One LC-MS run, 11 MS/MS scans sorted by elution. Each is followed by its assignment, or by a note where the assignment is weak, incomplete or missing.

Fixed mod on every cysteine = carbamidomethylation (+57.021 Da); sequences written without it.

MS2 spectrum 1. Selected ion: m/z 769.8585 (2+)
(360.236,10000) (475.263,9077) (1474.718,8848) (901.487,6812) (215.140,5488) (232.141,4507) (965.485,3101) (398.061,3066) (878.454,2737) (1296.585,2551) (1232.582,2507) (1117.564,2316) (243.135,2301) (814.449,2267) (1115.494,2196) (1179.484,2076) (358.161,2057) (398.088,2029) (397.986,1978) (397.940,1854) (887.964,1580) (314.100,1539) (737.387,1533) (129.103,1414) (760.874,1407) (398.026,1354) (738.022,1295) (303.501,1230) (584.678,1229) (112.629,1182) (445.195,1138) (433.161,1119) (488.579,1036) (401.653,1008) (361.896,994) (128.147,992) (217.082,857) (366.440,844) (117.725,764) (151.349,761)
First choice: LEDSESGAM(+15.99)KN(+0.98)GRK
Estimated probability: 99%
Annotation: y3 +GRK = 360.236, y4 +N(+0.98) = 475.263, y8 = 878.454, y9 +S = 965.485, y12 +DSE = 1296.585, b2 +LE = 243.135, b3 +D = 358.161, b4 +S = 445.195, b11 = 1179.484, y1-H2O = 129.103, y8-CH4SO = 814.449, y9-CH4SO = 901.487, y11-CH4SO = 1117.564, y12-CH4SO = 1232.582, a2 = 215.140, int. SE = 217.082

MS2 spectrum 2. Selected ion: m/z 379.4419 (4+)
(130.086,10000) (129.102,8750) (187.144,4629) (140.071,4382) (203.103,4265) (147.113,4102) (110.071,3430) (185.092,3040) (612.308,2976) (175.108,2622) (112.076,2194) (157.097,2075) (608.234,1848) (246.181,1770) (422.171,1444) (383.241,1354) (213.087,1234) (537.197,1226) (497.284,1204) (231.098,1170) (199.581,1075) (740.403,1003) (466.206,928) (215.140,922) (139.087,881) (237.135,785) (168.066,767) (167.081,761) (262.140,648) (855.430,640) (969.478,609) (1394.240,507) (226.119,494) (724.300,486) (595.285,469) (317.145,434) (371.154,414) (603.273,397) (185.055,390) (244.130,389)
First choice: TTETLNDKN(+0.98)NHVK
Estimated probability: 95%
Could also be: TTETLNDKNN(+0.98)HVK 5%
The doubt is over which residue is modified.
Annotation, taking the likeliest candidate: y1 +K = 147.113, y2 +V = 246.181, y3 +H = 383.241, y4 +N = 497.284, y5 +N(+0.98) = 612.308, y6 +K = 740.403, y7 +D = 855.430, y8 +N = 969.478, b2 +TT = 203.103, y1-H2O = 129.102, y1-NH3 = 130.086, y5-NH3 = 595.285, b2-H2O = 185.092, a2 = 175.108, int. TL-CO = 187.144, int. TE-H2O = 213.087, int. TL = 215.140, int. TE = 231.098, int. HV = 237.135, int. DK = 244.130, int. N(+0.98)NHV = 466.206, H immonium = 110.071

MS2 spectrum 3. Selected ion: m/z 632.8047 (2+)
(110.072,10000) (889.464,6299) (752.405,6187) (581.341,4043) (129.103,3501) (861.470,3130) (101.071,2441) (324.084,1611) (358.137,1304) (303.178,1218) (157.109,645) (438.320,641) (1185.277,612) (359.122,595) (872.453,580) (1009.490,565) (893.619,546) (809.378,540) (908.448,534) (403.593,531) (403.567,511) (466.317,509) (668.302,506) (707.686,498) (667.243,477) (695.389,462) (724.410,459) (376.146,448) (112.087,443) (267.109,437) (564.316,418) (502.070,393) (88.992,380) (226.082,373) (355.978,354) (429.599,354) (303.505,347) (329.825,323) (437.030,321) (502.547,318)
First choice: RPLVN(+0.98)GGGHQND
Estimated probability: 80%
Annotation: y3 +QND = 376.146, b4 = 466.317, b5 +N(+0.98) = 581.341, b7 +GG = 695.389, b8 +G = 752.405, b9 +H = 889.464, y3-H2O = 358.137, y3-NH3 = 359.122, y7-NH3 = 667.243, b5-NH3 = 564.316, a4 = 438.320, a8 = 724.410, a9 = 861.470, Q immonium = 101.071, H immonium = 110.072, R-NH3 immonium = 112.087

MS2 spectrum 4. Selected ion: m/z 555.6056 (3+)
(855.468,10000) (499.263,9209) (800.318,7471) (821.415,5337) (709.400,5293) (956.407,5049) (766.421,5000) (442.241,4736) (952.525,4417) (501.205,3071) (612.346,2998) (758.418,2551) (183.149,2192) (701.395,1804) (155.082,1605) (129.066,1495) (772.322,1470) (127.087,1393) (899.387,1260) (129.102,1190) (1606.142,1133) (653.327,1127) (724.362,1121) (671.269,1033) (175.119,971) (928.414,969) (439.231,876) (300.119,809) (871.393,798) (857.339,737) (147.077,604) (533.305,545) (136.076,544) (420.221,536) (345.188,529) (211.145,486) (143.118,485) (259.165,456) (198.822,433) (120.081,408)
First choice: GDRGDP(+15.99)GEVGPLGPP(+15.99)GR
Estimated probability: 70%
Annotation: y1 +R = 175.119, y3 +P(+15.99)G = 345.188, y4 +P = 442.241, y5 +G = 499.263, y6 +L = 612.346, y7 +P = 709.400, y8 +G = 766.421, b5 = 501.205, b7 +P(+15.99)G = 671.269, b8 +E = 800.318, b9 +V = 899.387, b10 +G = 956.407, a8 = 772.322, a9 = 871.393, a10 = 928.414, int. GP-CO = 127.087, int. GP = 155.082, int. PL-CO = 183.149, int. PL = 211.145, int. P(+15.99)GE = 300.119

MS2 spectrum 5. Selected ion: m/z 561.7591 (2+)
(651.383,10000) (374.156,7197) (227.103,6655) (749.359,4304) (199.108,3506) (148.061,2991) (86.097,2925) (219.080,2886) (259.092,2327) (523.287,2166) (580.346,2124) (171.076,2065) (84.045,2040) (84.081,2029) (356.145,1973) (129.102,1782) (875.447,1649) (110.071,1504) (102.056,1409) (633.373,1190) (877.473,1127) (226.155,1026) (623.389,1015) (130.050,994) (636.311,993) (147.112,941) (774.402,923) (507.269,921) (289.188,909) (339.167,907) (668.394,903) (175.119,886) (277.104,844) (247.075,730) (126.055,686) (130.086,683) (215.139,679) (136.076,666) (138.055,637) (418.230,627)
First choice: DMTEQVEAAK as its M+1 isotope
Estimated probability: 80%
Annotation: y1 +K = 147.112, y3 +AA = 289.188, y4 +E = 418.230, y7 +EQV = 774.402, y8 +T = 875.447, b2 +DM = 247.075, y1-H2O = 129.102, y1-NH3 = 130.086, a2 = 219.080, E-H2O immonium = 84.045, K-NH3 immonium = 84.081, E immonium = 102.056

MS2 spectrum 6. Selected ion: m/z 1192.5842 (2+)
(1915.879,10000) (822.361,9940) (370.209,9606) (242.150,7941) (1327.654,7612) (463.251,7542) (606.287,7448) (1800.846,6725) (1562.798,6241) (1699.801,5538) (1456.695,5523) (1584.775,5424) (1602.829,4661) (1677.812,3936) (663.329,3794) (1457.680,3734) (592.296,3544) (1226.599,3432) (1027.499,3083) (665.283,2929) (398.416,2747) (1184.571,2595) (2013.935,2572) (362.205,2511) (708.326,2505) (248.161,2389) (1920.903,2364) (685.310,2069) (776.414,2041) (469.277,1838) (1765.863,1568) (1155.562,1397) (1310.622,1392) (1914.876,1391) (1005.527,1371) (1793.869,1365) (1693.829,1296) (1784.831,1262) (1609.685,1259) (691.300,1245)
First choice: no confident match

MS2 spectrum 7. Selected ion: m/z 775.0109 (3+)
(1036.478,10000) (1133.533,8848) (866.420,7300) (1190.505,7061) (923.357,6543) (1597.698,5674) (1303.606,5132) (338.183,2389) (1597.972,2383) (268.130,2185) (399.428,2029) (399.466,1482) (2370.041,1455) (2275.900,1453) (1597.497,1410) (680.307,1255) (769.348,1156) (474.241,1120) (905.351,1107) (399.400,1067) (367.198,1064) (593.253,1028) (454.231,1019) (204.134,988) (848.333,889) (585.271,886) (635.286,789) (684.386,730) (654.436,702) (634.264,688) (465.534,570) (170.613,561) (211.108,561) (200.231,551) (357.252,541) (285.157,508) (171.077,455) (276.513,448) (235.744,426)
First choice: GPP(+15.99)GHMGSEGPP(+15.99)GPP(+15.99)GPP(+15.99)AMSYGK
Estimated probability: 40%
Could also be: GP(+15.99)PGHMGSEGPP(+15.99)GPP(+15.99)GPP(+15.99)AMSYGK 20%; GP(+15.99)PGHMGSEGPP(+15.99)GPP(+15.99)GPPAM(+15.99)SYGK 5%
The doubt is over which residue is modified.
Annotation, taking the likeliest candidate: y2 +GK = 204.134, y3 +Y = 367.198, y4 +S = 454.231, y5 +M = 585.271, y8 +PP(+15.99)A = 866.420, y10 +P(+15.99)G = 1036.478, y11 +P = 1133.533, y13 +P(+15.99)G = 1303.606, b3 +GPP(+15.99) = 268.130, b6 +GHM = 593.253, b13 = 1190.505, b9-H2O = 848.333, b10-H2O = 905.351, int. P(+15.99)G = 171.077, int. PP(+15.99) = 211.108

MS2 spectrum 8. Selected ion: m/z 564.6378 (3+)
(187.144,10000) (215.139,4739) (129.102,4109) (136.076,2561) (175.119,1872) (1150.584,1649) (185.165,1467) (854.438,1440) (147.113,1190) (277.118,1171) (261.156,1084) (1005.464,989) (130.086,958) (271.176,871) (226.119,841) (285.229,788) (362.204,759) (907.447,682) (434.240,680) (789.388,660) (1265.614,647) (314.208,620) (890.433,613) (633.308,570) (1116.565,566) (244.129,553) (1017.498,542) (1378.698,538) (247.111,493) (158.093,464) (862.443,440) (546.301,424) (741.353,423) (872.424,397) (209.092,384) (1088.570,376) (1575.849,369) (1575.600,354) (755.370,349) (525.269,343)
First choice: TLVIN(+0.98)SRPGEVYTNK
Estimated probability: 99%
Annotation: y1 +K = 147.113, y2 +N = 261.156, y3 +T = 362.204, y4 +Y = 525.269, y8 = 907.447, y10 +SR = 1150.584, y11 +N(+0.98) = 1265.614, y11^2 = 633.308, y12 +I = 1378.698, b2 +TL = 215.139, b3 +V = 314.208, y1-H2O = 129.102, y1-NH3 = 130.086, y2-NH3 = 244.129, y8-NH3 = 890.433, a2 = 187.144, Y immonium = 136.076

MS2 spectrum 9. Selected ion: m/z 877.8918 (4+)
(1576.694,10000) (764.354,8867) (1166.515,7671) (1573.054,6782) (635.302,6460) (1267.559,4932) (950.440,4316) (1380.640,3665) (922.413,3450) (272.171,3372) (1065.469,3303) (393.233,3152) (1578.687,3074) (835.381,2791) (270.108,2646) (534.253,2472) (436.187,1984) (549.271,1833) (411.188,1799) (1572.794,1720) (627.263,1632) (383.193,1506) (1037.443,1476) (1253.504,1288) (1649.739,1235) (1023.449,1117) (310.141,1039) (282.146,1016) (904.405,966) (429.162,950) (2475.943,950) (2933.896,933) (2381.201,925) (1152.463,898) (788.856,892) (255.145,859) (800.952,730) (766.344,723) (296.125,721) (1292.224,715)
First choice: FSNYSNSVHQQHHVYSEIPTDDSAETMMPR as its M+1 isotope
Estimated probability: 70%
Could also be: FSN(+0.98)YSNSVHQQHHVYSEIPTDDSAETMMPR 5%; FSNYSN(+0.98)SVHQQHHVYSEIPTDDSAETMMPR 5%
Either deamidation, or the instrument picked a heavier isotope.
Annotation, taking the likeliest candidate: y2 +PR = 272.171, y4 +MM = 534.253, y5 +T = 635.302, y6 +E = 764.354, y7 +A = 835.381, y8 +S = 922.413, y9 +D = 1037.443, y10 +D = 1152.463, y11 +T = 1253.504, y11^2 = 627.263, y2-NH3 = 255.145, y8-H2O = 904.405, int. PTDD = 429.162

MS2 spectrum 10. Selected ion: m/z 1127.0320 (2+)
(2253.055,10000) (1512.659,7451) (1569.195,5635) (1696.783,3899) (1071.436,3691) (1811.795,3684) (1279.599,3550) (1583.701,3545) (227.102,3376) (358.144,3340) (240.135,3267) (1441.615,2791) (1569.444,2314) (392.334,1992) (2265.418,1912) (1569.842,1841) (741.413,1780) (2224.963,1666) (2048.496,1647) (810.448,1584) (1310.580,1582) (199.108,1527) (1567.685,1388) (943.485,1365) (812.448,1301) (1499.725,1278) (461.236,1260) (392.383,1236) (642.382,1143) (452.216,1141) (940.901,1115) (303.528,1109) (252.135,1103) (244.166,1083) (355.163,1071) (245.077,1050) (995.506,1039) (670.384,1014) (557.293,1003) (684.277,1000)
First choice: KLEADLAAMQADLEEAANEAK + a sodium ion in place of a proton (+21.982 Da) (site open)
Estimated probability: 40%
Annotation: y4 = 461.236, y12 = 1310.580, y13 +M = 1441.615, y14 +A = 1512.659, y15 +A = 1583.701, y16 +L = 1696.783, y17 +D = 1811.795, b5 = 557.293, b6 +L = 670.384, b7 +A = 741.413, b8 +A = 812.448, b9 +M = 943.485, b12 +QAD(+21.98) = 1279.599, a6 = 642.382, precursor = 2253.055

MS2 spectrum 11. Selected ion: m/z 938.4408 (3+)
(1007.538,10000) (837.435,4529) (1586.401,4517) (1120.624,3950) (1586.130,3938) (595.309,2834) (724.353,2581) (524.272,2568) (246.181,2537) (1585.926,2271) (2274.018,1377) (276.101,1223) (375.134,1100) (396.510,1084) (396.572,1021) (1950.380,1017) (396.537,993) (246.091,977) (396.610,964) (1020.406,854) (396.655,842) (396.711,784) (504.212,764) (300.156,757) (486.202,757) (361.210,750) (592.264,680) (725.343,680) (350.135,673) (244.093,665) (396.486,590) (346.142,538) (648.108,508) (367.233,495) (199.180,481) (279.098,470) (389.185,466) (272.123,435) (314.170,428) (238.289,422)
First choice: SMGLDMNN(+0.98)GVIADMNELGIIEAYDVK
Estimated probability: 75%
Could also be: SMGLDMN(+0.98)NGVIADMNELGIIEAYDVK 15%
Annotation, taking the likeliest candidate: y2 +VK = 246.181, y3 +D = 361.210, y4 +Y = 524.272, y5 +A = 595.309, y6 +E = 724.353, y7 +I = 837.435, y9 +GI = 1007.538, y10 +L = 1120.624, b3 +SMG = 276.101, b4 +L = 389.185, b5 +D = 504.212, b10 = 1020.406, b5-H2O = 486.202, int. NE = 244.093, int. MN = 246.091, int. N(+0.98)GV = 272.123, int. YD = 279.098, int. IAD = 300.156, int. IEA = 314.170, int. AYD = 350.135, int. MNE = 375.134

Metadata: The sample material stems from Schistosoma mansoni. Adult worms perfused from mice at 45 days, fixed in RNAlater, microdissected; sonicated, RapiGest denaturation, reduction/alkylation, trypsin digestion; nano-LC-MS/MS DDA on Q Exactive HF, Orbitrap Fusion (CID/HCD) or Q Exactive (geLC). Experimental condition: material: esophageal fragment; time: adult, 45 days after mouse infection. Cleavage enzyme: trypsin.